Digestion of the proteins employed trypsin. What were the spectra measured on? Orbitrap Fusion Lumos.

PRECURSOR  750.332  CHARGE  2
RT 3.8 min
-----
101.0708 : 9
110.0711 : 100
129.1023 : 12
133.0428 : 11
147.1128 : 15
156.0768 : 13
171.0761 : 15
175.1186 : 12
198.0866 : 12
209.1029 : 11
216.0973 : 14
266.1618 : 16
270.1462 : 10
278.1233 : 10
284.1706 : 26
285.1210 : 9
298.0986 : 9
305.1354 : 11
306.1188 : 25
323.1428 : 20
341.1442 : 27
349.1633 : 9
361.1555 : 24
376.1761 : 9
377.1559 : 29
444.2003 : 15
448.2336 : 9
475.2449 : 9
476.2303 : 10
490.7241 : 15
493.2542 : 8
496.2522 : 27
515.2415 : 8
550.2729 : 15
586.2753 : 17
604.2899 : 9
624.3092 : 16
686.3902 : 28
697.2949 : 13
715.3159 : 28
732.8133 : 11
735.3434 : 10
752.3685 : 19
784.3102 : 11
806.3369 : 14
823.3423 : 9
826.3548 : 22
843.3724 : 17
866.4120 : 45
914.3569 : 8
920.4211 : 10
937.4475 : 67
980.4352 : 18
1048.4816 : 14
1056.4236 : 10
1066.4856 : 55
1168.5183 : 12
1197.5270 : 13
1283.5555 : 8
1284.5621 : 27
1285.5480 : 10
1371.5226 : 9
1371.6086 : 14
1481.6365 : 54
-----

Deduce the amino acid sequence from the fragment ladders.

In neutral form, the 2+ precursor at m/z 750.332 has a mass of 1498.649 Da.

y series | from C-terminus | start H2O + H+ (19.018):
y1 175.1186: +156.1008 = R
y(n) 496.2522: +321.1336 = an unassigned stretch
y(n) 624.3092: +128.0570 = Q
y(n) 752.3685: +128.0593 = Q
y(n) 866.4120: +114.0435 = N
y(n) 937.4475: +71.0355 = A
y(n) 1066.4856: +129.0381 = E
y(n) 1197.5270: +131.0414 = M
y(n) 1284.5621: +87.0351 = S
Delta (MH+ - last y): 215.09 = possibly N + T, or Q + S (order not shown)

Result: <gap 215.09>SMEANQQ<gap 321.1336>R, incomplete where a mass is shown.

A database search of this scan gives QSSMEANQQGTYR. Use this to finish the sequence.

215.09 = QS (calculated 215.091)
321.1336 = GTY (calculated 321.132)
The whole peptide comes to 1498.647 Da, against 1498.649 measured.

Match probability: 99%
Fragment ions: 175.1186 -> y1; 496.2522 -> y4; 624.3092 -> y5; 752.3685 -> y6; 866.4120 -> y7; 937.4475 -> y8; 1066.4856 -> y9; 1197.5270 -> y10; 1284.5621 -> y11; 216.0973 -> b2; 735.3434 -> y6-NH3; 920.4211 -> y8-NH3; 1048.4816 -> y9-H2O; 198.0866 -> b2-H2O; 285.1210 -> b3-H2O; 101.0708 -> a1